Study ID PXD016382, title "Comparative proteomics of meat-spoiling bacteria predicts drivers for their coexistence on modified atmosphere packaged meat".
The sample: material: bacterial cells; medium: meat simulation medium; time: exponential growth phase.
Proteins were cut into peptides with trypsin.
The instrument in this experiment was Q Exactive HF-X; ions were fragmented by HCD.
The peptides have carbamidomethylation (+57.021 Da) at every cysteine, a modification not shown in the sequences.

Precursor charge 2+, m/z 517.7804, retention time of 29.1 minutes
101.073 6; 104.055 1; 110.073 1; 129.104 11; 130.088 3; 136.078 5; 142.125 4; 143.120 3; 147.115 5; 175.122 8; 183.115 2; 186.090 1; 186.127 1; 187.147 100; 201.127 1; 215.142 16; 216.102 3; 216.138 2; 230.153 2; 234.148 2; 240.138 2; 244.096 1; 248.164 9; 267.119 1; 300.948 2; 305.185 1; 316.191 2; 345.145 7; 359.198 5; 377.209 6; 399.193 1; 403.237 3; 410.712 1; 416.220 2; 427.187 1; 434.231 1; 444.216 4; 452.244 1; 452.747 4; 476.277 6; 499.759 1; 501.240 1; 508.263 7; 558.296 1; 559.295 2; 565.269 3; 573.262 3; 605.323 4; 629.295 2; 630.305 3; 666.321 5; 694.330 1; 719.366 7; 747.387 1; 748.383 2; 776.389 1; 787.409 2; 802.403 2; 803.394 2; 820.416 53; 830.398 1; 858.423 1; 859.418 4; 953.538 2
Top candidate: TITNEVETK (secure, 99%)
Modified residues: none | Chemical formula: C43H75N11O18 | Calculated mass: 1033.5292 Da | Mass error: +16.5 ppm | Share of listed intensity explained: 72% | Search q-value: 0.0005 | Protein: Methylglyoxal synthase (mgsA, A0A4R9CJ63) | Protein positions: 128-136
Peak labels: 187.147 a2+, 820.416 y7+, 215.142 b2+, 129.104 y1-H2O+, 248.164 y2+, 719.366 y6+, 345.145 TNE internal, 377.209 y3+, 476.277 y4+, 359.198 y3-H2O+, 147.115 y1+, 444.216 TNEV internal, 605.323 y5+, 216.102 TN internal, 130.088 y1-NH3+, 802.403 y7-H2O+, 230.153 y2-H2O+, 803.394 y7-NH3+, 316.191 b3+, 244.096 NE internal, 410.712 y7++